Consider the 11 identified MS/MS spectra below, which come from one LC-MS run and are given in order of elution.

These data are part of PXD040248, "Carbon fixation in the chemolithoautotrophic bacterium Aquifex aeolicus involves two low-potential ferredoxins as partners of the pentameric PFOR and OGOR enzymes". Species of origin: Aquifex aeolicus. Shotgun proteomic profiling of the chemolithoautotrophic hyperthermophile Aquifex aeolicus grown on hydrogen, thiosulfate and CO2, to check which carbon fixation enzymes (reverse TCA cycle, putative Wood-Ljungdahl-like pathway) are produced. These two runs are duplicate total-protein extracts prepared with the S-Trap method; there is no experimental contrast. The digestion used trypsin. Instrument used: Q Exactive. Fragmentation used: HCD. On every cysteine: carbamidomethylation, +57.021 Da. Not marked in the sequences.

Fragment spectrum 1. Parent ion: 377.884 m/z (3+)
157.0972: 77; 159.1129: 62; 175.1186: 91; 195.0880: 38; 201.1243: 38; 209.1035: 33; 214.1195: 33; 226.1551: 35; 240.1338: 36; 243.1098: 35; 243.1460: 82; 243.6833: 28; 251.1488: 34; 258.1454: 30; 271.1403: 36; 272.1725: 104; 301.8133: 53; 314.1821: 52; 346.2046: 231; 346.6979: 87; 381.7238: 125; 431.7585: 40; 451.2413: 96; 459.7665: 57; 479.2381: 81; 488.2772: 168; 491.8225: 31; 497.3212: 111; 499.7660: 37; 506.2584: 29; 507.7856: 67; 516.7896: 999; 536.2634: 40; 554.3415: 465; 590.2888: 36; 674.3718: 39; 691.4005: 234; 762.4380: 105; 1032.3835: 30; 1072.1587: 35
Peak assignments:
ion	m/z
y1	175.1186
y2	272.1725
y4	497.3212
y5	554.3415
y6	691.4005
y6++	346.2046
y7	762.4380
y7++	381.7238
y9++	459.7665
y10++	488.2772
y11++	516.7896
b2	157.0972
b3	214.1195
b4	271.1403
y6-NH3	674.3718
a4	243.1460
internal HG	195.0880
internal AH	209.1035
internal PK	226.1551
Suggested sequence: VGGGVAHGPKPR 99%
Cleavages seen: 10 of 11

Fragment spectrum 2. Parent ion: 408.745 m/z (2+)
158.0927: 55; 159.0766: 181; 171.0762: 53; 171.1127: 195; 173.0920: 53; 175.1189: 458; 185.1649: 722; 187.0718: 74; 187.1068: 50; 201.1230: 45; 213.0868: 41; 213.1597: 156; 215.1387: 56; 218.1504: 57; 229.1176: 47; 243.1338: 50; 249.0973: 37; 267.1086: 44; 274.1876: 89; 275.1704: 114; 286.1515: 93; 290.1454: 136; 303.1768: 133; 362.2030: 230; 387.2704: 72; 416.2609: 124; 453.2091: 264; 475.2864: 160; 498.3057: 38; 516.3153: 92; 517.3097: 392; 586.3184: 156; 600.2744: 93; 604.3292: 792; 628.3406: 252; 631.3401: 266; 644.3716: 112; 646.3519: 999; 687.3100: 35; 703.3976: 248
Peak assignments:
ion	m/z
y2	218.1504
y3	275.1704
y4	362.2030
y5	475.2864
y6	604.3292
y7	703.3976
b2	213.1597
y2-NH3	201.1230
y4-NH3++	173.0920
y6-H2O	586.3184
a2	185.1649
Suggested sequence: LVEISGAK 99%
Cleavages seen: 6 of 7

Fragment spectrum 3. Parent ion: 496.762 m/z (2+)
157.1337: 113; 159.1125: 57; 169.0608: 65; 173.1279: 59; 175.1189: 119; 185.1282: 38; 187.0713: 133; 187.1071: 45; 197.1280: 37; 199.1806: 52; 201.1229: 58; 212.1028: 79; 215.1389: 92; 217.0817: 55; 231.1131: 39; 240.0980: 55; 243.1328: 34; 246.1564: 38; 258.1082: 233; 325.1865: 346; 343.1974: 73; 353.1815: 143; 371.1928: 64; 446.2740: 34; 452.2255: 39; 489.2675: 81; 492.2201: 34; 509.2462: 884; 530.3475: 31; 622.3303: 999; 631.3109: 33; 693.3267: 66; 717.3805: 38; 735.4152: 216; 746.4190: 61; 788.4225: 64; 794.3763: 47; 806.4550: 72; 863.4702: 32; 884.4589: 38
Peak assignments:
ion	m/z
y1	175.1189
y3	452.2255
y4	509.2462
y5	622.3303
y6	735.4152
y7	806.4550
y8	863.4702
b2	187.0713
b3	258.1082
b4	371.1928
y4-NH3	492.2201
b2-H2O	169.0608
b3-H2O	240.0980
b4-H2O	353.1815
a4	343.1974
internal AI-CO	157.1337
internal AI	185.1282
Suggested sequence: EGAILGNYR 99%
Cleavages seen: 7 of 8

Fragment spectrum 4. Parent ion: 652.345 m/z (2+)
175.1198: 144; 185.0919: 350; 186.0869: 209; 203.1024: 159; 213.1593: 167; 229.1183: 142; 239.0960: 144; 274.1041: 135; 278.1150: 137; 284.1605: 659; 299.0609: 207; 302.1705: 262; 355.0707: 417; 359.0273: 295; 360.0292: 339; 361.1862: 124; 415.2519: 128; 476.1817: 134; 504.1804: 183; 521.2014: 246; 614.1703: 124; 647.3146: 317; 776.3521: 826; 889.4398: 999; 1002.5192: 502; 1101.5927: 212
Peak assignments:
ion	m/z
y1	175.1198
y3	361.1862
y6	647.3146
y7	776.3521
y8	889.4398
y9	1002.5192
y10	1101.5927
b2	203.1024
b3	302.1705
b4	415.2519
b2-H2O	185.0919
b3-H2O	284.1605
internal VL	213.1593
Suggested sequence: TTVLLENTAGER 99%
Cleavages seen: 7 of 11

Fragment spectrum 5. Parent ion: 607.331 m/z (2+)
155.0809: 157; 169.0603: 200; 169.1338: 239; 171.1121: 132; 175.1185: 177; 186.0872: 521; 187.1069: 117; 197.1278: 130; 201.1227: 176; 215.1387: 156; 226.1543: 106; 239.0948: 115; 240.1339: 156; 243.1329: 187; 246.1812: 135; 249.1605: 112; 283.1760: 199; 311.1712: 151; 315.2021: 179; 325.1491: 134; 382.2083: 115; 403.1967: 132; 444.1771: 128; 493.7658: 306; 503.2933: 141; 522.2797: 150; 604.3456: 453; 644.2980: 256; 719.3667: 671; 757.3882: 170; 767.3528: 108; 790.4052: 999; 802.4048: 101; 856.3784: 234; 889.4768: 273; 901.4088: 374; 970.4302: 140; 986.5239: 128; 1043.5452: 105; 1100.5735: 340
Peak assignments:
ion	m/z
y1	175.1185
y5	503.2933
y6	604.3456
y7	719.3667
y8	790.4052
y9	889.4768
y10	986.5239
y10++	493.7658
y11	1043.5452
y11++	522.2797
y12	1100.5735
b2	171.1121
internal GP	155.0809
internal PV-CO	169.1338
internal PV	197.1278
internal LT	215.1387
internal GGPV	311.1712
Suggested sequence: IGGPVADTGLTGR 99%
Cleavages seen: 9 of 12

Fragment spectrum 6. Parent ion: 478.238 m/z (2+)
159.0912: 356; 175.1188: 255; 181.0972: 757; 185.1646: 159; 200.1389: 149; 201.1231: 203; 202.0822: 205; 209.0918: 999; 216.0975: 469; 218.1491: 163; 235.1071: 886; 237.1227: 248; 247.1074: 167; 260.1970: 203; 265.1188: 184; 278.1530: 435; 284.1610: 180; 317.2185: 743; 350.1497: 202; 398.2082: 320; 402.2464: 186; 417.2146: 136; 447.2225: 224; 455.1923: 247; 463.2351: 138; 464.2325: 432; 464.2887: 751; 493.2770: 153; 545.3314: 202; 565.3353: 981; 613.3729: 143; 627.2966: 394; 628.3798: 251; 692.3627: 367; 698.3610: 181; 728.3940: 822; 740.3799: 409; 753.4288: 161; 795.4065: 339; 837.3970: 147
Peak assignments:
ion	m/z
y2	278.1530
y3	464.2325
y4	627.2966
y5	740.3799
b2	216.0975
y6-NH3	837.3970
immonium W	159.0912
Suggested sequence: TNLYWMK 98%
Cleavages seen: 4 of 6

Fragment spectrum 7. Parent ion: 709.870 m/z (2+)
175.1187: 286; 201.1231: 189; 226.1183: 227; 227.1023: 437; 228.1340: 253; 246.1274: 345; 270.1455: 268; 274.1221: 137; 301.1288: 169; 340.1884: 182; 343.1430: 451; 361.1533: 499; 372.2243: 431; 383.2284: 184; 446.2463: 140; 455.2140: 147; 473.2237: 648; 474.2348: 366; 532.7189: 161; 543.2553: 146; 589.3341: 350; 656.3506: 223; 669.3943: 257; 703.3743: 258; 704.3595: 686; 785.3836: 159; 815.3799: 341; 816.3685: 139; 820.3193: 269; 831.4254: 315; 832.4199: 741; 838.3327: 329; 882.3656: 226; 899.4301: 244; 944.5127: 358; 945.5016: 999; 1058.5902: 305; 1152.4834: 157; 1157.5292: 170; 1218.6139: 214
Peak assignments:
ion	m/z
y1	175.1187
y5	589.3341
y6	704.3595
y7	832.4199
y8	945.5016
y9	1058.5902
y10	1218.6139
b2	201.1231
b3	361.1533
b4	474.2348
y3-NH3	372.2243
y7-NH3	815.3799
b3-H2O	343.1430
a4	446.2463
internal CI-CO	246.1274
internal CI	274.1221
Suggested sequence: LSCILQN(deam)AETIR 95%
Cleavages seen: 7 of 11

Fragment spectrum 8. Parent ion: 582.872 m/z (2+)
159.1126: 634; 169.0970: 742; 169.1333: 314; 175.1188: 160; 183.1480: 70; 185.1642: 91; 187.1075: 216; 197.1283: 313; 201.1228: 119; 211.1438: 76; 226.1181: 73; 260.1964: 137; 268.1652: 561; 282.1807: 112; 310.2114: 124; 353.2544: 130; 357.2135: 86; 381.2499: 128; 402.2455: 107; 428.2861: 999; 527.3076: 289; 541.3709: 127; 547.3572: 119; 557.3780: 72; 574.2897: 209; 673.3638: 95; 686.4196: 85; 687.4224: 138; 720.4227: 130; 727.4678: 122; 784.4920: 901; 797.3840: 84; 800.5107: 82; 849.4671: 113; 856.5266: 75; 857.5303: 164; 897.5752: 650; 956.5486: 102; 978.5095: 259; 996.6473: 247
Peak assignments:
ion	m/z
y2	260.1964
y4	428.2861
y5	541.3709
y7	727.4678
y8	784.4920
y9	897.5752
y10	996.6473
y11++	547.3572
b2	169.0970
b3	268.1652
b4	381.2499
a4	353.2544
internal SV-CO	159.1126
internal PV-CO	169.1333
internal IP-CO	183.1480
internal SV	187.1075
internal PV	197.1283
internal IP	211.1438
internal IPA	282.1807
internal PVL	310.2114
internal VLGS	357.2135
Suggested sequence: APVLGSVIPALK 99%
Cleavages seen: 8 of 11

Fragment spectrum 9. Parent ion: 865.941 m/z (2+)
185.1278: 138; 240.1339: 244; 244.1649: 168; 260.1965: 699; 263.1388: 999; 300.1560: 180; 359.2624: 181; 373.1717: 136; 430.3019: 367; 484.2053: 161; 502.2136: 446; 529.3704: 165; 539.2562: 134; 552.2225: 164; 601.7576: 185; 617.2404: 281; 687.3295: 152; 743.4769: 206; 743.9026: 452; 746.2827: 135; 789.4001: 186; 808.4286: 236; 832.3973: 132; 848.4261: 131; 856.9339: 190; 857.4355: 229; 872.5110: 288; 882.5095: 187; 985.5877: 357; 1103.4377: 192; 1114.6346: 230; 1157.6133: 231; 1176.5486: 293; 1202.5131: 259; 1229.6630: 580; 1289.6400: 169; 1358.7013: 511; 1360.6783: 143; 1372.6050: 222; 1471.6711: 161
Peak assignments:
ion	m/z
y2	260.1965
y3	359.2624
y4	430.3019
y5	529.3704
y8	872.5110
y9	985.5877
y10	1114.6346
y11	1229.6630
y12	1358.7013
y13++	743.9026
y14++	808.4286
b3	373.1717
b4	502.2136
b5	617.2404
b6	746.2827
b9	1103.4377
b9++	552.2225
b10	1202.5131
b10++	601.7576
b12	1372.6050
b13	1471.6711
b4-H2O	484.2053
precursor-H2O++	856.9339
precursor-H2O++ isotope	857.4355
Suggested sequence: DEKEDELEDVVAVLK 99%
Cleavages seen: 12 of 14

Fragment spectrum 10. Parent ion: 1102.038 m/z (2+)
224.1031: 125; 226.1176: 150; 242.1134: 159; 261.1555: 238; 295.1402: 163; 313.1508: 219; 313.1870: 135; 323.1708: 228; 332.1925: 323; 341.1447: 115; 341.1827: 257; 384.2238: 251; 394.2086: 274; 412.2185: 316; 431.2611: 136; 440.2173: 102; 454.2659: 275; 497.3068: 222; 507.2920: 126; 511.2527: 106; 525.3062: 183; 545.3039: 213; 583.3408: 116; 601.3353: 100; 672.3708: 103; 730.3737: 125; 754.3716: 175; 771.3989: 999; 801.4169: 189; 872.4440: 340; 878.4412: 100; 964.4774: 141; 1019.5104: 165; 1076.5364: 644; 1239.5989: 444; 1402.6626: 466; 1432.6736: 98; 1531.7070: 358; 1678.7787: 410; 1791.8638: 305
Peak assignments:
ion	m/z
y2	261.1555
y3	332.1925
y4	431.2611
y5	545.3039
y7	771.3989
y8	872.4440
y9	1019.5104
y10	1076.5364
y11	1239.5989
y12	1402.6626
y13	1531.7070
y14	1678.7787
y15	1791.8638
b3	226.1176
b4	313.1508
b5	412.2185
b6	525.3062
b7	672.3708
b8	801.4169
b9	964.4774
b13	1432.6736
y7-NH3	754.3716
b4-H2O	295.1402
b5-H2O	394.2086
b6-H2O	507.2920
a5	384.2238
a6	497.3068
internal PGS-H2O	224.1031
internal PGS	242.1134
internal PEN	341.1447
internal PGSV	341.1827
internal PENV	440.2173
internal PGSVL	454.2659
internal PENVA	511.2527
internal PGSVLF	601.3353
Suggested sequence: APGSVLFEYYGFTPENVANK 99%
Cleavages seen: 15 of 19

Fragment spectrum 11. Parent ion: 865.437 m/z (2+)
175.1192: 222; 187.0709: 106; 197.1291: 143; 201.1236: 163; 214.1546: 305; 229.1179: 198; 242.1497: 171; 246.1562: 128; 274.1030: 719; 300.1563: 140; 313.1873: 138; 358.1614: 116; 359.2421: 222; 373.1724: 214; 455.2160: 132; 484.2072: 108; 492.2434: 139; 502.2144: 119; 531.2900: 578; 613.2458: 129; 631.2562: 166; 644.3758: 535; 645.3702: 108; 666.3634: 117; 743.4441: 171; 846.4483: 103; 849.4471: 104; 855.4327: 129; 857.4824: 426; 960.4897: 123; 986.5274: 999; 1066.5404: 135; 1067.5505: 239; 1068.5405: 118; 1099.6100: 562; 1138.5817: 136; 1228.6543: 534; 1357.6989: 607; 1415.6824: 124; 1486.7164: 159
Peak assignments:
ion	m/z
y1	175.1192
y2	246.1562
y3	359.2421
y5	531.2900
y6	644.3758
y7	743.4441
y8	857.4824
y9	986.5274
y10	1099.6100
y11	1228.6543
y12	1357.6989
b3	274.1030
b4	373.1724
b5	502.2144
b6	631.2562
b5-H2O	484.2072
b6-H2O	613.2458
internal GE	187.0709
internal EV-CO	201.1236
internal EV	229.1179
internal DIA	300.1563
internal EVE	358.1614
Suggested sequence: SGEVEEIENVLGDIAR 99%
Cleavages seen: 12 of 15